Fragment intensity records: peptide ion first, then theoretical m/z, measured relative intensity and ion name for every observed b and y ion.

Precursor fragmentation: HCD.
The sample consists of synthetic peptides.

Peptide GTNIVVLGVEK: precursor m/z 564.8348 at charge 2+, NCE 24
147.113 [2%] y1,
159.076 [7%] b2,
273.119 [36%] b3,
276.155 [6%] y2,
372.237 [1%] y7++,
375.224 [3%] y3,
386.203 [29%] b4,
428.779 [1%] y8++,
432.245 [23%] y4,
485.272 [10%] b5,
485.800 [5%] y9++,
536.324 [1%] y10++,
545.329 [20%] y5,
584.340 [5%] b6,
644.398 [51%] y6,
697.424 [3%] b7,
743.466 [100%] y7,
754.446 [1%] b8,
853.514 [1%] b9,
856.550 [13%] y8,
970.593 [8%] y9,
982.557 [1%] b10

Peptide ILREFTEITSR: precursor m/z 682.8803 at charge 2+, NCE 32
175.119 [94%] y1,
227.175 [25%] b2,
262.151 [16%] y2,
363.199 [18%] y3,
383.277 [25%] b3,
445.243 [10%] b7++,
476.283 [62%] y4,
569.796 [37%] y9++,
605.325 [17%] y5,
626.338 [20%] y10++,
659.388 [9%] b5,
706.373 [30%] y6,
760.435 [12%] b6,
853.441 [53%] y7,
889.478 [98%] b7,
982.484 [100%] y8,
1002.562 [56%] b8,
1103.609 [24%] b9,
1190.642 [22%] b10

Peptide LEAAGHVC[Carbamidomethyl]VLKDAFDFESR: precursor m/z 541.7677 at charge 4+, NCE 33
175.119 [24%] y1,
243.134 [66%] b2,
262.151 [27%] y2,
391.194 [13%] y3,
538.262 [48%] y4,
557.762 [25%] y9++,
593.954 [36%] y15+++,
614.304 [13%] y10++,
617.633 [34%] y16+++,
641.312 [100%] y17+++,
647.335 [9%] b12++,
653.289 [49%] y5,
684.327 [21%] y18+++,
743.853 [25%] y12++,
793.388 [18%] y13++,
800.357 [50%] y6,
871.394 [38%] y7,
890.428 [19%] y15++,
925.946 [13%] y16++,
986.421 [50%] y8,
1114.516 [22%] y9

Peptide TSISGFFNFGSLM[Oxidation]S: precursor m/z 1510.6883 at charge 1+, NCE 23
253.085 [4%] y2,
366.169 [5%] y3,
453.201 [4%] y4,
510.223 [10%] y5,
593.293 [8%] b6,
657.291 [65%] y6,
740.361 [9%] b7,
771.334 [100%] y7,
854.404 [35%] b8,
918.403 [63%] y8,
1001.473 [91%] b9,
1058.494 [24%] b10,
1065.471 [13%] y9,
1122.492 [35%] y10,
1145.526 [34%] b11,
1209.525 [52%] y11,
1258.610 [46%] b12,
1322.609 [16%] y12,
1405.646 [57%] b13,
1409.641 [3%] y13

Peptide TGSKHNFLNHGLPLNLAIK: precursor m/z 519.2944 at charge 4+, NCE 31
147.113 [26%] y1,
159.076 [8%] b2,
222.663 [1%] y4++,
256.135 [2%] b5++,
260.197 [11%] y2,
313.156 [7%] b6++,
331.234 [12%] y3,
379.525 [35%] b10+++,
384.753 [70%] y7++,
386.690 [4%] b7++,
398.532 [100%] b11+++,
436.227 [28%] b12+++,
444.318 [13%] y4,
468.577 [3%] b13+++,
500.254 [9%] b9++,
506.272 [5%] b14+++,
511.262 [8%] b5,
538.335 [2%] y10++,
544.286 [5%] b15+++,
558.361 [24%] y5,
567.658 [3%] y15+++,
568.783 [8%] b10++,
597.294 [77%] b11++,
625.305 [5%] b6,
639.367 [9%] y17+++,
651.898 [6%] y12++,
653.836 [59%] b12++,
658.374 [19%] y18+++,
671.445 [14%] y6,
758.905 [8%] b14++,
768.498 [86%] y7,
815.926 [16%] b15++,
850.983 [4%] y15++,
872.468 [3%] b16++,
907.987 [2%] b17++,
938.603 [4%] y9